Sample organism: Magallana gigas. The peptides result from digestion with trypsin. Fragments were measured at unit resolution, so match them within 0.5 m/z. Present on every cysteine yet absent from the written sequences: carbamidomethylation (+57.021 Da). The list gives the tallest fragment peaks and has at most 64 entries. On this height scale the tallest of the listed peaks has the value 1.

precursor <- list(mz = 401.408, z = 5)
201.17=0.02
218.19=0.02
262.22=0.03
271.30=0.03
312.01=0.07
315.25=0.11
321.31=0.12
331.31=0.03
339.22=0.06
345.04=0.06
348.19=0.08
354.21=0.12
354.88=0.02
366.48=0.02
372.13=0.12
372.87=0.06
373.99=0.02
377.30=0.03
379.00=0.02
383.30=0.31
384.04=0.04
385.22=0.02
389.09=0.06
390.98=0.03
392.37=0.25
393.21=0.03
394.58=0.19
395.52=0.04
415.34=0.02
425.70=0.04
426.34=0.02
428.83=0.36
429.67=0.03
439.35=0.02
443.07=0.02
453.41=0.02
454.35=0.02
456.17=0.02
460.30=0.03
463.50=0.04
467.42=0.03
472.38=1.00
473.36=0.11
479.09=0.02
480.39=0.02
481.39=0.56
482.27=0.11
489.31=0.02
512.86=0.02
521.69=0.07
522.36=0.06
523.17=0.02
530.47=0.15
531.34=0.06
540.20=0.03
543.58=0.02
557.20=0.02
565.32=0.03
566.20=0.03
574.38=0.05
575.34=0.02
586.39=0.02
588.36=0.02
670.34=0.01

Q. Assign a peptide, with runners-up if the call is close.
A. TDKPDLYQVSISDEHKK
Confidence: 99%

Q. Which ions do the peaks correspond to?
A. y8(2+) (472.38) | b8(2+) (481.39) | y7(2+) (428.83) | y6(2+) (372.13) | y8(3+) (315.25) | b3 (345.04)

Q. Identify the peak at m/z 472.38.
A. That peak, m/z 472.38, is y8(2+): the last 8 residues (SISDEHKK), charge 2+.

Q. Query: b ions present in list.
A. b3 and b8.